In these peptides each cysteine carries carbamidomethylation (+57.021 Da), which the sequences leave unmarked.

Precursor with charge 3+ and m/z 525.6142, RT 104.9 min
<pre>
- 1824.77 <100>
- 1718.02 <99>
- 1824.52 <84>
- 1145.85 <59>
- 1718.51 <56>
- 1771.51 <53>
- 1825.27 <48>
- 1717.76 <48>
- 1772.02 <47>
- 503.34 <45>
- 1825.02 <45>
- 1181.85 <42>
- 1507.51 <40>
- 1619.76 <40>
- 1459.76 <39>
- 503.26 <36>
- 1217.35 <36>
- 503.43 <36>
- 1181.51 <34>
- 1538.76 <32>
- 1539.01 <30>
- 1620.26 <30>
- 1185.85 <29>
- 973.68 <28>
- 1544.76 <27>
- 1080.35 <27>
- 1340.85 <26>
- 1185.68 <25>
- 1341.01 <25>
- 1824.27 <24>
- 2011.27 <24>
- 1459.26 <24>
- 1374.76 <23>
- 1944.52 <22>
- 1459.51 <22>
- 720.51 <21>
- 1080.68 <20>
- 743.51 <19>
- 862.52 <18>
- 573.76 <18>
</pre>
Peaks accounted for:
503.34	y4
1185.85	b11
1340.85	y12-H2O
743.51	b7
Possible sequences: {"SEVQSIVDTLLDQK": "40%"}

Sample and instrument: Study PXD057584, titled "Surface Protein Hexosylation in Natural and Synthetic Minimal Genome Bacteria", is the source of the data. Species in the dataset: Mycoplasmoides genitalium G37 and Mycoplasma mycoides subsp. capri str. GM12. The study tests whether the surface protein hexosylation system, which uses hexoses cleaved from exogenous oligosaccharides, is conserved in minimal-genome mycoplasmas, including the synthetic minimal bacterium JCVI-Syn3A. Membrane-enriched proteins were digested and analysed by LC-MS/MS to find hexosylated peptides and sites. Experimental condition: strain: JCVI-Syn3A; material: membrane-enriched cell fraction; genotype: synthetic minimal genome; medium: SP4 medium with 3 mg/mL maltose; time: stationary phase; extract: trypsin/Lys-C digest, C18 cleanup. Proteins were subjected to digestion with trypsin. Measurements were performed with LTQ Orbitrap Velos Pro as the instrument. The fragment scans are low resolution (about ±0.5 m/z).